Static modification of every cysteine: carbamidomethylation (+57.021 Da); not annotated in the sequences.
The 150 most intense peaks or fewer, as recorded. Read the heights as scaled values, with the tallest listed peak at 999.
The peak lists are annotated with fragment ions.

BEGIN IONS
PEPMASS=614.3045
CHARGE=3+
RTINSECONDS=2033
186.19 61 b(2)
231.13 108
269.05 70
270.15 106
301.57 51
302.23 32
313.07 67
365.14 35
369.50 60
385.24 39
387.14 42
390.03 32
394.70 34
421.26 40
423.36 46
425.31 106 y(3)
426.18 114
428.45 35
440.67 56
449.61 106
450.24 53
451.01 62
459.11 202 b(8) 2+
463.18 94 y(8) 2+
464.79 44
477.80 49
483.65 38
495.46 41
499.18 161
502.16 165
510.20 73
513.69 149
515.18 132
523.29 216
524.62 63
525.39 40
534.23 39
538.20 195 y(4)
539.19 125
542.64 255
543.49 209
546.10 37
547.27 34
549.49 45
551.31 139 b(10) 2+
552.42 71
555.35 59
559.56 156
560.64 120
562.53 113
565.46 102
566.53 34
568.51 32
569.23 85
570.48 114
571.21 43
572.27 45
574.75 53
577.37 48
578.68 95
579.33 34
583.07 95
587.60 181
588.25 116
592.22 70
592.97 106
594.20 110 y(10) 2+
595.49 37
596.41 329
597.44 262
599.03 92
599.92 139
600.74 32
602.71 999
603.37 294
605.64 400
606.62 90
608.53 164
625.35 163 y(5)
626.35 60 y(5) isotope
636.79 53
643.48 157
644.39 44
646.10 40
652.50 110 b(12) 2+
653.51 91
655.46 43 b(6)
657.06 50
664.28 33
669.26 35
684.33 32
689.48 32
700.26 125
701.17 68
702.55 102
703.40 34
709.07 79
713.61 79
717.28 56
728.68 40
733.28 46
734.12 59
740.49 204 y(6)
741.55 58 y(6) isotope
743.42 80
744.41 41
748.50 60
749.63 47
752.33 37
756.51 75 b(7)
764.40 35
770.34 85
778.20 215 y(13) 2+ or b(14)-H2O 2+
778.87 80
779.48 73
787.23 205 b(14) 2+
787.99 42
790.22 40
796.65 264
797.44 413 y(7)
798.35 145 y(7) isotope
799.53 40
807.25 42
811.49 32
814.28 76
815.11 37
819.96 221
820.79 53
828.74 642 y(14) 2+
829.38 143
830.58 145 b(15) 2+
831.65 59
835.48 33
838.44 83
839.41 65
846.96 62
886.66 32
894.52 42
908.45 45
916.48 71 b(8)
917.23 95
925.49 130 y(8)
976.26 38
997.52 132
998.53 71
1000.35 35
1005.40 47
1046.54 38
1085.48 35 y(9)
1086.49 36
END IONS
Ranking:
#1 GQTVRITCQGDSLRSY - confident, 99%
Formula: C75H125N25O27S
Matched intensity: 24%
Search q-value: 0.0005
Source protein: Immunoglobulin lambda variable 3-19 (IGLV3-19, P01714)
Location: 34-49
Organism: Homo sapiens
Measured neutral mass: 1839.892 Da
Order taken from the database: G1-Q2, T3-I6

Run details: The sample is from Homo sapiens. Recorded for this sample: method: Orbitrap Fusion Lumos, chymotrypsin digest, CID. Cleaved with chymotrypsin. How were the ions fragmented? By CID. MS2 resolution: low (0.5 m/z tolerance).